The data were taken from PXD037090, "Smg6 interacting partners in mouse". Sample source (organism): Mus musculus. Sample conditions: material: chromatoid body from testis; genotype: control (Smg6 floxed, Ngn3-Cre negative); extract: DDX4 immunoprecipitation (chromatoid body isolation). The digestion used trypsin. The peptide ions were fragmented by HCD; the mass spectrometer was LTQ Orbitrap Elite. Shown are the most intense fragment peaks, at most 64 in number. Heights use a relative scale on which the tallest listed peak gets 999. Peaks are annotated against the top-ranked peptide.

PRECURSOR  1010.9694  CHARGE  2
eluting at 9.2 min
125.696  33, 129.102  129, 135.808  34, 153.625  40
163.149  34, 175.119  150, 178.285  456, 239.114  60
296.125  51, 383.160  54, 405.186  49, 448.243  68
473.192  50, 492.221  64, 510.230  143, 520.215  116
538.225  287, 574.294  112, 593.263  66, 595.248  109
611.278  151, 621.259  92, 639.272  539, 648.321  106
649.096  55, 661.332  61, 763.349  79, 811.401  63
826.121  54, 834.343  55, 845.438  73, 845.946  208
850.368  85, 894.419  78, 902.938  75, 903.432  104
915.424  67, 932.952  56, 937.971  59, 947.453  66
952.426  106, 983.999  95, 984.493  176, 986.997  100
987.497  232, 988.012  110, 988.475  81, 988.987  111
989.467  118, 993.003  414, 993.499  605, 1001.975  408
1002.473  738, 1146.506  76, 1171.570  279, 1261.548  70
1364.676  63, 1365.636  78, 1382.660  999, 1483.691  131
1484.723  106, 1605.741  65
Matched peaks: 175.119 -> y_1, 574.294 -> y_5, 661.332 -> y_6, 1171.570 -> y_11, 1382.660 -> y_13, 902.938 -> y_17^2+, 538.225 -> b_5, 639.272 -> b_6, 850.368 -> b_8, 1365.636 -> y_13-17, 894.419 -> y_17-17^2+, 296.125 -> b_3-18, 383.160 -> b_4-18, 520.215 -> b_5-18, 621.259 -> b_6-18, 510.230 -> a_5, 611.278 -> a_6, 1001.975 -> p-18^2+, 239.114 -> internal HT, 903.432 -> y_17^2+ 13C, 1002.473 -> p-18^2+ 13C
Ranking:
1. (ac)-SSPSHTPNPSPTQSPSQSR, fairly high, 90%
Modified residues: acetylation on the N-terminus
Elemental formula: C82H129N27O33
Explained intensity: 50%
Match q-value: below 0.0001
From protein: Alpha-N-acetylgalactosaminide alpha-2,6-sialyltransferase 2 (St6galnac2, C0J8I2)
Residues: 2-20
Taxon: Mus musculus
Precursor neutral mass: 2019.924 Da
Order not shown by the fragments: S1-S2, P3-H5, P7-N8, P9-Q13, P15-S18